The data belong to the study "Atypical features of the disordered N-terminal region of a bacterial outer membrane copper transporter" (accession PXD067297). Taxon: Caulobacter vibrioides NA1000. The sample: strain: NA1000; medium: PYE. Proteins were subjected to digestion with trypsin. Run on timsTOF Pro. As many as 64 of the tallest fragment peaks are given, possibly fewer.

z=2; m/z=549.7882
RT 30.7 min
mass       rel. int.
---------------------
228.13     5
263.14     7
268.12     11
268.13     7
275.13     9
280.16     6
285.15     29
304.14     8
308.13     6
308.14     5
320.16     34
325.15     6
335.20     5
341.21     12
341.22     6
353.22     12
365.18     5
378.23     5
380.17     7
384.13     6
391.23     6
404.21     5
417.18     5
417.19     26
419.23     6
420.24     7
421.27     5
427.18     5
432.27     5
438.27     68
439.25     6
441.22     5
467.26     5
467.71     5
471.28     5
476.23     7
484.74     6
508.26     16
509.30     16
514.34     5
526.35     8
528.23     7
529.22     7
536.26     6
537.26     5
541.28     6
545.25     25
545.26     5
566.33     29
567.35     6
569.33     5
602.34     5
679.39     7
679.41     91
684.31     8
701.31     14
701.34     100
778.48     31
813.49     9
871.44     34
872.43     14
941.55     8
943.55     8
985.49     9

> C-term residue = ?
It is phenylalanine (F).

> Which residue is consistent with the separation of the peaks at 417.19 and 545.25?
That is a gap of 128.06, so it matches glutamine (Q) (residue mass 128.06).

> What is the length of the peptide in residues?
Peptide length = 10 residues.

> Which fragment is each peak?
417.19 = y3 | 545.25 = y4 | 701.34 = y6 | 871.44 = y8 | 985.49 = y9 | 684.31 = y6-NH3 | 484.74 = y9-NH3^2+ | 268.13 = b3-NH3 | 541.28 = parent-NH3^2+ | 380.17 = internal QNH

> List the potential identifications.
LNGIGVQNHF
Estimated confidence: high

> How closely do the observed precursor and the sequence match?
With a calculated m/z of 549.7882, the error comes to 0.0 ppm.